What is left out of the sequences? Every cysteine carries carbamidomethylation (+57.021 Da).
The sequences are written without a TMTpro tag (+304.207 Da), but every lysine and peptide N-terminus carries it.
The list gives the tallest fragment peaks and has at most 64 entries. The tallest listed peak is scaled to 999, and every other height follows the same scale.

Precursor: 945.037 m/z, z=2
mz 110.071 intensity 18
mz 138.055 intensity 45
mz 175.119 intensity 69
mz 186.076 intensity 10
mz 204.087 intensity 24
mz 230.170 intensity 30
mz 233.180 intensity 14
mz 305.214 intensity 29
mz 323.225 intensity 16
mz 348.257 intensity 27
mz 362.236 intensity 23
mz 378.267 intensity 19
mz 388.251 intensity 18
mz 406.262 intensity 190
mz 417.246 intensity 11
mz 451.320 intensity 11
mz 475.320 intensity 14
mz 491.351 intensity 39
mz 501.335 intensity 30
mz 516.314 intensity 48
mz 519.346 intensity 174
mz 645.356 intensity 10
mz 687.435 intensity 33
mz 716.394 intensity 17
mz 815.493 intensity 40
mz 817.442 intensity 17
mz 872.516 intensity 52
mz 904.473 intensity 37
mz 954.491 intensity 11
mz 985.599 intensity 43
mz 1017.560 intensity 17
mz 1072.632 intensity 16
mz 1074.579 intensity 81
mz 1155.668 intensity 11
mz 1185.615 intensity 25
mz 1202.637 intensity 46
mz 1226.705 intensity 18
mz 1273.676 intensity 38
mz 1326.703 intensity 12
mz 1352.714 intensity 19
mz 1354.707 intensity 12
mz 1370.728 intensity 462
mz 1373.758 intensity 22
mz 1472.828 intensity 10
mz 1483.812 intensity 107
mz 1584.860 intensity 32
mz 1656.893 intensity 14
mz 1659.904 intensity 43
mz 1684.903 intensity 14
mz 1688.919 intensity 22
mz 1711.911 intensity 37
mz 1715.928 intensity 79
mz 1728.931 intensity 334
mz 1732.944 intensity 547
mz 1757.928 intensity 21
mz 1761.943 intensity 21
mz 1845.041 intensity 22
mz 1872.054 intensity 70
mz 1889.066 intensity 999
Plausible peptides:
1. TLPAQGLSTAEVLER [0.99]
Mods: only the fixed ones; Chemical formula: C76[13C]7H142N20[15N]2O27; Calculated mass: 1888.0590 Da; Matched intensity: 64%; Backbone bonds with an ion: 13 of 14; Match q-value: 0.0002; Protein match: Sphingosine-1-phosphate lyase 1 (Sgpl1, Q8CHN6); Position in protein: 115-129; Protein's organism: Rattus norvegicus; Neutral mass: 1888.059 Da; Stretches of unproven order: L13-E14
Labelled peaks: 175.119 is y1; 305.214 is cleaved tag; 378.267 is a1; 406.262 is b1; 417.246 is y3; 491.351 is a2; 501.335 is b2-H2O; 516.314 is y4; 519.346 is b2; 645.356 is y5; 687.435 is b4; 716.394 is y6; 815.493 is b5; 817.442 is y7; 872.516 is b6; 904.473 is y8; 985.599 is b7; 1017.560 is y9; 1072.632 is b8; 1074.579 is y10; 1155.668 is b9-H2O; 1185.615 is y11-NH3; 1202.637 is y11; 1226.705 is b10-H2O; 1273.676 is y12; 1352.714 is y13-H2O; 1370.728 is y13; 1373.758 is b11; 1472.828 is b12; 1483.812 is y14; 1889.066 is prec

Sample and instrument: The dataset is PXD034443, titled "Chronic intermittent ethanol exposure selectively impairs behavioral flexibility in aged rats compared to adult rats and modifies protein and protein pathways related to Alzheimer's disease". The sample originates from Rattus norvegicus. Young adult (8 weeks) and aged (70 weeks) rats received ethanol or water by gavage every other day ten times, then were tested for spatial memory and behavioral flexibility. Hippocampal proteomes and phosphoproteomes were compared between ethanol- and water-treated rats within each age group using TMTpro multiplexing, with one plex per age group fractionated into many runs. The protease used was trypsin. Instrument of acquisition: Q Exactive HF.